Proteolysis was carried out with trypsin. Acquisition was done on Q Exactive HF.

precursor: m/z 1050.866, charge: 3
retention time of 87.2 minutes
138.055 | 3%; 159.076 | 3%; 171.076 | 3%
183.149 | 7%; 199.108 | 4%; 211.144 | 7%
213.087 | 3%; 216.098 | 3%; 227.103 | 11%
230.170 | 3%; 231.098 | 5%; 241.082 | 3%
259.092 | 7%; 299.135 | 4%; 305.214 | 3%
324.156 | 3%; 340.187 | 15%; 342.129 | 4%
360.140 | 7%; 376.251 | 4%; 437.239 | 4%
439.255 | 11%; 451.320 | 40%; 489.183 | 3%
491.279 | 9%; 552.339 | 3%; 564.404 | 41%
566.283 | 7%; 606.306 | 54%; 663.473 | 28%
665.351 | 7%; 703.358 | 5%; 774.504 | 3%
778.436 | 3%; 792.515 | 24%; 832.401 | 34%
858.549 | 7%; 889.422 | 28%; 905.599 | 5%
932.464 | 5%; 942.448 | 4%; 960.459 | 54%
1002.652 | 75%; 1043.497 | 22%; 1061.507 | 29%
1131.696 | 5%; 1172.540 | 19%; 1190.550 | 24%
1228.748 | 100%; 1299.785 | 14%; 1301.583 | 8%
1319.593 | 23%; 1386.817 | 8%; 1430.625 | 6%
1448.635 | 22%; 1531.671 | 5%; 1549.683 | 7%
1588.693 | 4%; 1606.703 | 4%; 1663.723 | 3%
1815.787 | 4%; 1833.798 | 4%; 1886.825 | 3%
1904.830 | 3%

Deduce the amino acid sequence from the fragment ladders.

For the precursor at m/z 1050.866 in charge state 3+, the neutral mass is 3149.576 Da.

Reading the y ions from the C-terminus, with water plus a proton (19.018) as the start:
y1 451.320: +432.302 = K(+304.21)
y2 564.404: +113.084 = L/I
y3 663.473: +99.069 = V
y4 792.515: +129.042 = E
y5 905.599: +113.084 = L/I
y6 1002.652: +97.053 = P
y7 1131.696: +129.044 = E
y8 1228.748: +97.052 = P
y9 1299.785: +71.037 = A
y10 1386.817: +87.032 = S
Subtract the last y ion from the whole peptide (MH+): 1763.77 = unidentified residues

Take a proton (1.007) as the start and read the b series from the N-terminus:
b1 376.251: +375.244 = A with the terminal +304.21
b2 491.279: +115.028 = D
b3 606.306: +115.027 = D
b4 703.358: +97.052 = P
b5 832.401: +129.043 = E
b6 889.422: +57.021 = G
b7 960.459: +71.037 = A
b8 1061.507: +101.048 = T
b9 1190.550: +129.043 = E
b10 1319.593: +129.043 = E
b11 1448.635: +129.042 = E
b12 1549.683: +101.048 = T
b13 1606.703: +57.020 = G
b14 1663.723: +57.020 = G

The complement of y 1386.817 lies 101.05 from b 1663.723: T

With a calculated mass of 3149.575 Da, [TMTpro]-ADDPEGATEEETGGTSAPEPLEVIK[TMTpro] is the matched peptide. The steps do not tell L from I, so the letters chosen there are not shown by the ladders.

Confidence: 0.99
Ions assigned:
mz,ion
1228.75,y8
1002.65,y6
606.31,b3
960.46,b7
564.40,y2
451.32,y1
832.40,b5
1061.51,b8
663.47,y3
889.42,b6
1190.55,b9
792.52,y4
1319.59,b10
1043.50,b8-H2O
1448.64,b11
1172.54,b9-H2O
340.19,int EPL
1299.79,y9
439.26,int PLEV
227.10,int PE
491.28,b2
1386.82,y10
1301.58,b10-H2O
665.35,int PEPLEV
566.28,int PEPLE
1549.68,b12
211.14,int PL
183.15,int PL-CO
259.09,int EE
360.14,int TEE
1430.63,b11-H2O
1131.70,y7
932.46,a7
231.10,int TE
905.60,y5
1531.67,b12-H2O
703.36,b4
376.25,b1
1588.69,b13-H2O
1606.70,b13
437.24,int PEPL
199.11,int PE-CO
1833.80,b16-H2O
942.45,b7-H2O
342.13,int DPE
552.34,int PLEVI
1904.83,b17-H2O
489.18,int TEEE
324.16,int PEP
159.08,int TG
213.09,int DP
305.21,intact tag
241.08,int EE-H2O
216.10,int TGG
1663.72,b14
774.50,y4-H2O